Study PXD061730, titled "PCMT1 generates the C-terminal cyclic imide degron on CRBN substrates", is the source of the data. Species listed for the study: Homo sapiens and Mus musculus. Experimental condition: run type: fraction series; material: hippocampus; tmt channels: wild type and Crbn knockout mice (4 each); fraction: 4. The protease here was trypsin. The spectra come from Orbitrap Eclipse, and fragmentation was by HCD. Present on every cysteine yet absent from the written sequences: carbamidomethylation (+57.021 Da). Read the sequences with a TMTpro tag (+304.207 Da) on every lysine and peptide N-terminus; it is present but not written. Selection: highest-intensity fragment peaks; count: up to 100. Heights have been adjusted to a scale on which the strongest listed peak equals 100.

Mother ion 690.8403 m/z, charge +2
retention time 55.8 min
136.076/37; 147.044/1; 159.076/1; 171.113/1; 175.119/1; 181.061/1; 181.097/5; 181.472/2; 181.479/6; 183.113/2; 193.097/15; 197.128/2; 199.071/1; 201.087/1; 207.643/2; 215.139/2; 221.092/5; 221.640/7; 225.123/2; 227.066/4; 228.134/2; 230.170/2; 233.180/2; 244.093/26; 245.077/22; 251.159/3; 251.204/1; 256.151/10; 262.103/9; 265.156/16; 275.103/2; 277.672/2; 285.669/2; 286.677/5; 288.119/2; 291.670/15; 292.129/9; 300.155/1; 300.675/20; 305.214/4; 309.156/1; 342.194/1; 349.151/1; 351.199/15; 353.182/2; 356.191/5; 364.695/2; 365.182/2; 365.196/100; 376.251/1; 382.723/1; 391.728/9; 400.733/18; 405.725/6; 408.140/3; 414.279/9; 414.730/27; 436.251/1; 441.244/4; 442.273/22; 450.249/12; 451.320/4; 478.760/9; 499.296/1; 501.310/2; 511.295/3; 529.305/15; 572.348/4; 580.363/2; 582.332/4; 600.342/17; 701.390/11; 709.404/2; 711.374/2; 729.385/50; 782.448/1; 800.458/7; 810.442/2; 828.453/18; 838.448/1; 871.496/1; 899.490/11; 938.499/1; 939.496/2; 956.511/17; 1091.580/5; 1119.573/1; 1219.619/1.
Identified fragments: imm. Y 136.08, SA internal 159.08, VA internal 171.11, GY-28 internal 193.10, AE internal 201.09, GY internal 221.09, VAG internal 228.13, y(2)-18 244.09, y(2)-17 245.08, y(2) 262.10, SAE internal 288.12, YQ internal 292.13, AEV internal 300.16, intact tag 305.21, GYQ internal 349.15, b(5)-18^2+ 405.73, y(3)-17 408.14, a(1) 414.28, b(5)^2+ 414.73, b(6)-18^2+ 441.24, b(1) 442.27, b(6)^2+ 450.25, b(7)^2+ 478.76, a(2) 501.31, b(2)-18 511.30, b(2) 529.31, a(3) 572.35, b(3)-18 582.33, b(3) 600.34, a(4) 701.39, b(4)-18 711.37, b(4) 729.39, a(5) 800.46, b(5)-18 810.44, b(5) 828.45, a(6) 871.50, b(6) 899.49, b(7)-18 938.50, b(7) 956.51, a(8) 1091.58, b(8) 1119.57
Likeliest peptide: HSAEVAGYQD, near certain
Mods: only the fixed ones
Molecular formula: C53[13C]7H90N14[15N]2O21
Share of listed intensity explained: 58%
Peptide ends: one end was not made by the enzyme
Order not shown by the fragments: Q9-D10